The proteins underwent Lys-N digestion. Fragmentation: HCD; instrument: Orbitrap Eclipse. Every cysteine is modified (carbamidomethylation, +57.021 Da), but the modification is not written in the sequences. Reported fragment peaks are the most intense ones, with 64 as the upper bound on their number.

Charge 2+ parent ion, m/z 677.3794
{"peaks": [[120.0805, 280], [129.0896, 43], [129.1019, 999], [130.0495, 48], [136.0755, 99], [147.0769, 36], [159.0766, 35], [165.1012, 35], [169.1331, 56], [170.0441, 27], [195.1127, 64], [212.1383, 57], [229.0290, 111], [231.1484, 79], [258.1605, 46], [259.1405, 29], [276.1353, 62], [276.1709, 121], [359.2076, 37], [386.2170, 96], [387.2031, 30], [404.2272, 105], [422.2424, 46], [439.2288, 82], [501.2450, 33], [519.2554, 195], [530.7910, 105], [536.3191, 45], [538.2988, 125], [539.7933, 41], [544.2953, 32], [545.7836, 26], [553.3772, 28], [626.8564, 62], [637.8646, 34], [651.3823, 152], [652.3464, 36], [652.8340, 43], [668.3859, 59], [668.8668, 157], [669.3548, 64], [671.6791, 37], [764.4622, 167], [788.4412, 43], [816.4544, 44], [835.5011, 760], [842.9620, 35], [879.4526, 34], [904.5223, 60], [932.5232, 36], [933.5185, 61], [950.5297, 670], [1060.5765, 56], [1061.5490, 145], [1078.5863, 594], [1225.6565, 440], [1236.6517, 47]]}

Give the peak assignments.
y3 (439.2288), y4 (538.2988), y5 (651.3823), y6 (764.4622), y7 (835.5011), y8 (950.5297), y9 (1078.5863), y9++ (539.7933), y10 (1225.6565), b2 (276.1709), b3 (404.2272), b4 (519.2554), b7 (816.4544), b9++ (536.3191), y8-H2O (932.5232), y9-H2O (1060.5765), y9-NH3 (1061.5490), y9-H2O++ (530.7910), b2-H2O (258.1605), b2-NH3 (259.1405), b3-H2O (386.2170), b3-NH3 (387.2031), b4-H2O (501.2450), precursor-NH3++ (668.8668), internal FQ (276.1353), imm(F) (120.0805), imm(Y) (136.0755)

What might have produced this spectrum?
KFQN[+0.9840]ALLVRYT (near certain, 99%)

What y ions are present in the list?
y3, y4, y5, y6, y7, y8, y9 and y10.

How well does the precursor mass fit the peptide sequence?
Compared with the calculated m/z (677.3799), the error amounts to -0.7 ppm.

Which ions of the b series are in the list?
b2, b3, b4, b7 and b9.